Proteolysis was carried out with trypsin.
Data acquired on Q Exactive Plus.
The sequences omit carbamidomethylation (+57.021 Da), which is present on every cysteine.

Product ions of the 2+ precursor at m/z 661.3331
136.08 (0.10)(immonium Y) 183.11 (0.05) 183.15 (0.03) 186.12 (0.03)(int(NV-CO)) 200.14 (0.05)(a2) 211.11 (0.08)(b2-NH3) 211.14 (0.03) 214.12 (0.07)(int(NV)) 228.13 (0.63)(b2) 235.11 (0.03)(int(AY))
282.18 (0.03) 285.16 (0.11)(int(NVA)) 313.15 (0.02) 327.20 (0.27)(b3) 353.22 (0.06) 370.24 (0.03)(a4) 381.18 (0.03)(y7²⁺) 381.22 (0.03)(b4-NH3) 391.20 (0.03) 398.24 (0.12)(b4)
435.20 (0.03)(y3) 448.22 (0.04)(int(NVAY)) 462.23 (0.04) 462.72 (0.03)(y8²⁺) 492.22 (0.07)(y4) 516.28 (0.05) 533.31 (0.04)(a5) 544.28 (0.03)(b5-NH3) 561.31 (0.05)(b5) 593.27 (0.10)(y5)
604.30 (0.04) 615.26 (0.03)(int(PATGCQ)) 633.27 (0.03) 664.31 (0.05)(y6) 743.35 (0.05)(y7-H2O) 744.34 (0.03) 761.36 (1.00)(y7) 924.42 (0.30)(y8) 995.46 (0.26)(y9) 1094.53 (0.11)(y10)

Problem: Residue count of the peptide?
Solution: Number of residues: 12.

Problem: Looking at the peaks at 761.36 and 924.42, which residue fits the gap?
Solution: Observed 163.06, residue mass 163.06, matched to tyrosine (Y).

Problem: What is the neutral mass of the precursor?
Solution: In daltons, 1320.652, from (m/z − 1.00728) × 2.

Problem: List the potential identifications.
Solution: LNVAYPATGCQK
ID confidence: almost certain, 99%

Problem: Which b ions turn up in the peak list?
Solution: b2, b3, b4 and b5.

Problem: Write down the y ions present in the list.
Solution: y3, y4, y5, y6, y7, y8, y9 and y10.

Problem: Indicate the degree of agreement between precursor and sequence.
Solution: Against the calculated m/z of 661.3321, the error is +1.5 ppm.